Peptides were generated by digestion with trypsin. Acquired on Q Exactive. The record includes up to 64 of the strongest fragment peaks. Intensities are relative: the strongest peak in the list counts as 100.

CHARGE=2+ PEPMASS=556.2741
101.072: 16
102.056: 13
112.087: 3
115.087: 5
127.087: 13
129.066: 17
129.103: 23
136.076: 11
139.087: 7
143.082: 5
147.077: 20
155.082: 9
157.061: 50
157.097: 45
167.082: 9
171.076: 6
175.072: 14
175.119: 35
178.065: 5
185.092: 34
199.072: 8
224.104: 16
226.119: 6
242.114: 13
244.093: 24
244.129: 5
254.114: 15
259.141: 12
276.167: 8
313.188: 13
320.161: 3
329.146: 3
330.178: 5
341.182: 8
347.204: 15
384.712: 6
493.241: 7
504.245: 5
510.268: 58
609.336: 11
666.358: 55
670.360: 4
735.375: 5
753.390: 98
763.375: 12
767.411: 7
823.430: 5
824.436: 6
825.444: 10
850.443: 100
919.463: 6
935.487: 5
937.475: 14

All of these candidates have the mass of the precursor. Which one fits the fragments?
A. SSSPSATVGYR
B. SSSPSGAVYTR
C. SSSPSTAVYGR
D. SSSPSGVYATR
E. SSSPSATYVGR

Best fit: D
A count of matched b and y ions gives 6 for A, 8 for B, 6 for C, 10 for D and 6 for E.

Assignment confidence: 99%
Fragment assignments:
- 112.087: Imm-R-NH3
- 129.103: int. GV-CO
- 136.076: Imm-Y
- 147.077: a2
- 157.061: b2-H2O
- 157.097: int. GV
- 167.082: int. SP-H2O
- 175.072: b2
- 175.119: y1
- 185.092: int. SP
- 224.104: int. PSG-H2O
- 226.119: int. SGV-H2O
- 242.114: int. PSG
- 244.093: b3-H2O
- 244.129: int. SGV
- 259.141: y2-NH3
- 276.167: y2
- 320.161: int. GVY
- 329.146: int. SPSG
- 330.178: y3-NH3
- 341.182: int. PSGV
- 347.204: y3
- 493.241: y4-NH3
- 504.245: y10-NH3++
- 510.268: y4
- 609.336: y5
- 666.358: y6
- 735.375: y7-H2O
- 753.390: y7
- 850.443: y8
- 919.463: y9-H2O
- 937.475: y9